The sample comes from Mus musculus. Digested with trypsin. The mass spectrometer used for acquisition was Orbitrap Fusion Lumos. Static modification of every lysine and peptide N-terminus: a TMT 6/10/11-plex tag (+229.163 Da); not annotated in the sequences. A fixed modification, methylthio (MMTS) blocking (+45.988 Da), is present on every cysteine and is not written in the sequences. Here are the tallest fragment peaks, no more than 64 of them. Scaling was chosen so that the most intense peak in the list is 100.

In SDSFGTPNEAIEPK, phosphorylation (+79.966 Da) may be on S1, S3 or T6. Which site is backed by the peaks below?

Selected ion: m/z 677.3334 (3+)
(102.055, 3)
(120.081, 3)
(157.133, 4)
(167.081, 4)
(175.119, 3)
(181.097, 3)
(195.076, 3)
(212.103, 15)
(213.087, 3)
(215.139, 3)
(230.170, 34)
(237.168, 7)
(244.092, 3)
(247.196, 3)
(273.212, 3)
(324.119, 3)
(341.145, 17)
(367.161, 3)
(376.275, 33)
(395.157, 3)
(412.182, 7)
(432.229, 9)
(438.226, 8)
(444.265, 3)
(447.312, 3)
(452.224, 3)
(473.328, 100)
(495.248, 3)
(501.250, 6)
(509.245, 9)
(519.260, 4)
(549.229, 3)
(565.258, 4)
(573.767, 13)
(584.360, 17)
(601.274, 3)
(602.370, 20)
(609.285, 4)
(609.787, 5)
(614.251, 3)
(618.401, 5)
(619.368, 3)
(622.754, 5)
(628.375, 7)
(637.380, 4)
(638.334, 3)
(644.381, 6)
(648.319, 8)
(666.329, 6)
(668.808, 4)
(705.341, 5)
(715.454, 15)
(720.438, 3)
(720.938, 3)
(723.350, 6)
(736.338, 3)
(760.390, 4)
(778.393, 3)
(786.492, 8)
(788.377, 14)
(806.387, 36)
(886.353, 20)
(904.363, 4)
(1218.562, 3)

The modification is on T6: SDSFGT[Phospho]PNEAIEPK. T6 accounts for b3 at 519.260, b4 at 666.329 and b5 at 723.350, which S3 cannot do. b2 at 432.229, b4 at 666.329 and b5 at 723.350 can be matched with the modification on T6, but not with it on S1.

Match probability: 0.99
Fragment matches: 376.275 y1 +K, 473.328 y2 +P, 237.168 y2++, 602.370 y3 +E, 715.454 y4 +I, 786.492 y5 +A, 432.229 b2 +SD, 519.260 b3 +S, 666.329 b4 +F, 723.350 b5 +G, 904.363 b6 +T[Phospho], 584.360 y3-H2O, 501.250 b3-H2O, 648.319 b4-H2O, 705.341 b5-H2O, 806.387 b6-H3PO4, 886.353 b6-H2O, 638.334 a4, 212.103 int. PN, 244.092 int. NE, 341.145 int. PNE, 412.182 int. PNEA, 102.055 Imm-E, 120.081 Imm-F, 230.170 whole tag